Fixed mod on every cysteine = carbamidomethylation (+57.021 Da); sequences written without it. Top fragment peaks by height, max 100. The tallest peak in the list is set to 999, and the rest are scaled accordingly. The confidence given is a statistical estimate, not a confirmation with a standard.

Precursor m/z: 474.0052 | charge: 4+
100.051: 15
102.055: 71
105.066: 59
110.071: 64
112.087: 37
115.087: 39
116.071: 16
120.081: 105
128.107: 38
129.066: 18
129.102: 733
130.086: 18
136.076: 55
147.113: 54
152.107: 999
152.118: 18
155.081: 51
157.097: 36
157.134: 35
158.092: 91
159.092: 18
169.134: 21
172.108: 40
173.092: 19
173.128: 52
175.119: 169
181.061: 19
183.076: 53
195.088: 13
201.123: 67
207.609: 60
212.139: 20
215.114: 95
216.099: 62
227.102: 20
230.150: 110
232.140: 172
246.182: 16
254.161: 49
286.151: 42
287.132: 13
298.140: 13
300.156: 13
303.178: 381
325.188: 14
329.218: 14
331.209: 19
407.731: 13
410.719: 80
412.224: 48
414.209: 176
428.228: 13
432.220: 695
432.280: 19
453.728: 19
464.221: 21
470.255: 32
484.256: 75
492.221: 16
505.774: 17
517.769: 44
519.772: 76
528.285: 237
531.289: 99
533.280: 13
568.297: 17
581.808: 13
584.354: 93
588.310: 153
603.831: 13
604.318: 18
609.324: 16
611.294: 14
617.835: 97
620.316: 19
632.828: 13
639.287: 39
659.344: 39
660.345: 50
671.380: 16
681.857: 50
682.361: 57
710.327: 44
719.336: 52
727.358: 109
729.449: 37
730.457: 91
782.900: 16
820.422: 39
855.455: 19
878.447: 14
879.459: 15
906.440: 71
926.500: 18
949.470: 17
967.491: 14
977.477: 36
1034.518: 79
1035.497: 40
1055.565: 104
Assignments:
* 129.10 = int GV-CO
* 432.22 = y4
* 303.18 = y3
* 528.29 = y10-H2O^2
* 414.21 = y4-H2O
* 232.14 = y2
* 175.12 = y1
* 588.31 = y6
* 230.15 = int TK
* 120.08 = imm(F)
* 1055.57 = y10-H2O
* 531.29 = y5
* 617.84 = b11^2
* 215.11 = y2-NH3
* 158.09 = y1-NH3
* 410.72 = b8^2
* 519.77 = b10^2
* 484.26 = b9^2
* 102.06 = imm(E)
* 201.12 = b2
* 110.07 = imm(H)
* 207.61 = y4-H2O^2
* 682.36 = b13^2 isotope
* 173.13 = a2
* 681.86 = b13^2
* 412.22 = b11^3
* 286.15 = y3-NH3
* 639.29 = int PEAGHF
* 820.42 = b8
* 659.34 = y7
* 112.09 = imm(R-NH3)
* 157.10 = int GV
* 212.14 = int TK-H2O
* 227.10 = int PE
* 855.46 = y8
* 926.50 = y9
* 129.07 = int AG
* 609.32 = b6-NH3
* 492.22 = int PEAGH
* 782.90 = y15^2
* 329.22 = b3
* 967.49 = b9
* 325.19 = int K(cr)AG
* 300.16 = int VEA
* 195.09 = int GH
* 298.14 = int PEA
Possible identities:
1. VTKPEAGHFAK(cr)AGVEAGR (99%)
Molecular formula: C84H133N25O25; Theoretical neutral mass: 1891.9904 Da; Error: +0.7 ppm; Intensity explained: 62%; Protein: Large ribosomal subunit protein uL3 (rplC, P60440); Location: 60-77; Protein's organism: Escherichia coli

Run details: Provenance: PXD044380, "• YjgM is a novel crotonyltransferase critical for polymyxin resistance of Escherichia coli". Organism of origin: Escherichia coli. The sample: material: whole-cell protein; genotype: wild type; extract: crotonyl-lysine peptide enrichment. Protein digestion was performed with trypsin. Data were collected with HCD fragmentation on Q Exactive.